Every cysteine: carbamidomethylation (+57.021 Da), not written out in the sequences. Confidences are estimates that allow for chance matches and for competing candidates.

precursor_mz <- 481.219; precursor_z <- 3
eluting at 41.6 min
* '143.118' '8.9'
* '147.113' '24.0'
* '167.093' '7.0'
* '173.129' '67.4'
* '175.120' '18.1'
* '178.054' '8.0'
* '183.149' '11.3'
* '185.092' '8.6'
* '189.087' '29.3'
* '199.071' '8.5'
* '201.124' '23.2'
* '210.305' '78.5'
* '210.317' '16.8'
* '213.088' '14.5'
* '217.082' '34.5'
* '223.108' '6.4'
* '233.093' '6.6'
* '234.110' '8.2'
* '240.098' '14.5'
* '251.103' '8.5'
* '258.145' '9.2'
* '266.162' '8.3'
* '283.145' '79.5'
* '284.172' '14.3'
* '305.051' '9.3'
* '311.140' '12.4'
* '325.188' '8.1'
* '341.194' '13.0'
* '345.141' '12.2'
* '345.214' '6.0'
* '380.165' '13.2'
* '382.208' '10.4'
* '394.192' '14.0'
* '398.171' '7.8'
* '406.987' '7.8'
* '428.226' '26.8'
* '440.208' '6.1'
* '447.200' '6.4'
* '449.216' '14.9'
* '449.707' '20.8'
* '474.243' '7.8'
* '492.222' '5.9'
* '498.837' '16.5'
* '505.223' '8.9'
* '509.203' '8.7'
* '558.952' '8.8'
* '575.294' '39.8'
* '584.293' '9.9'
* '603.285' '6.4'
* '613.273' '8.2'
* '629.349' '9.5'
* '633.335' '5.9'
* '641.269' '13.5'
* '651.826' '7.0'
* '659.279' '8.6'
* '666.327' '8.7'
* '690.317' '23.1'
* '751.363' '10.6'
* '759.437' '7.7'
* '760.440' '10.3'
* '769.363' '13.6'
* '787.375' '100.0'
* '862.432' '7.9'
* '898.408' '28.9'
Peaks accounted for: 147.113: y(1); 284.172: y(2); 341.194: y(3); 428.226: y(4); 575.294: y(5); 690.317: y(6); 787.375: y(7); 394.192: y(7)++; 311.140: b(2); 398.171: b(3); 266.162: y(2)-H2O; 769.363: y(7)-H2O; 898.408: y(8)-NH3; 449.216: y(8)-H2O++; 449.707: y(8)-NH3++; 380.165: b(3)-H2O; 509.203: b(4)-H2O; 283.145: a(2); 185.092: int(PD-CO); 189.087: int(SE-CO); 199.071: int(SE-H2O); 213.088: int(PD); 217.082: int(SE); 223.108: int(YS-CO); 233.093: int(YS-H2O); 251.103: int(YS); 345.141: int(SEQ); 641.269: int(PDFSGH)
Rank 1: FYSEQPDFSGHK (confidence 0.99)
Elemental formula: C66H88N16O21; Theoretical neutral mass: 1440.6310 Da; Intensity explained: 56%; Bond coverage: 9 of 11; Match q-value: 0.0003; From protein: Autotaxin (Enpp2, Q9R1E6); Residues: 305-316; Order not shown by the fragments: F1-Y2, E4-Q5

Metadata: The sample comes from Mus musculus. Sample conditions: material: cerebrospinal fluid. Proteolytic enzyme: trypsin. The spectra come from Q Exactive HF, and fragmentation was by HCD.